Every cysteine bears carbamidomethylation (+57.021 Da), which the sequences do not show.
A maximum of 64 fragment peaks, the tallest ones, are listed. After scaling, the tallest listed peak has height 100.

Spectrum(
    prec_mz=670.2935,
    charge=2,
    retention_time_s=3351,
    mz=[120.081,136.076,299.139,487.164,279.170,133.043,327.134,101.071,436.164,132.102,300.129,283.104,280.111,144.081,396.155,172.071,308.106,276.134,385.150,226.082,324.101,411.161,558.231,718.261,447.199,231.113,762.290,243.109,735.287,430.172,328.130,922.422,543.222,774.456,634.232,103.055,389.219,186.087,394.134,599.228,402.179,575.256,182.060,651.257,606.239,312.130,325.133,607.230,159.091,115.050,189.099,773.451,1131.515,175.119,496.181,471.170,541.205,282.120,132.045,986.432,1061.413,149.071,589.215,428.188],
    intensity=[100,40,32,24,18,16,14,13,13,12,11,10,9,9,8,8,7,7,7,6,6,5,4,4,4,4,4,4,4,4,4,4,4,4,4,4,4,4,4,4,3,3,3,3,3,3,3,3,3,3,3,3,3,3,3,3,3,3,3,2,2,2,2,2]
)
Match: YYCFQGNQFL
Reliability: 99%
Bond coverage: 6 of 9; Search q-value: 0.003; Protein: Hemopexin (HPX, P02790); Measured neutral mass: 1338.572 Da; Cleavage: one end was not made by the enzyme
Explained peaks: 120.081 = immonium F | 136.076 = immonium Y | 299.139 = a2 | 487.164 = b3 | 279.170 = y2 | 133.043 = immonium C(cam) | 327.134 = b2 | 101.071 = immonium Q | 436.164 = internal-CFQ | 132.102 = y1 | 300.129 = internal-QGN | 280.111 = internal-CF-28 | 172.071 = internal-GN | 308.106 = internal-CF | 276.134 = internal-FQ | 324.101 = internal-YC | 447.199 = internal-FQGN | 762.290 = b5 | 243.109 = internal-NQ | 634.232 = b4 | 389.219 = y3-18 | 186.087 = internal-QG | 599.228 = internal-YCFQ | 606.239 = a4 | 471.170 = internal-YCF | 1061.413 = b8 | 428.188 = internal-QGNQ

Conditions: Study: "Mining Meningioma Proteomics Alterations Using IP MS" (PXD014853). The biological material was derived from Homo sapiens. Interaction partners of Annexin A2 (ANXA2) were sought in meningioma brain tumor tissue by immunoprecipitation with an ANXA2-specific antibody followed by LC-MS/MS. This belongs to a larger proteomics study of meningioma grades versus non-tumor controls. Sample conditions: material: brain tumor tissue lysate; treatment: immunoprecipitation with anti-ANXA2 antibody; extract: ANXA2 immunoprecipitate, SDS-PAGE separated. Enzyme: trypsin. The spectra come from Q Exactive, and fragmentation was by HCD.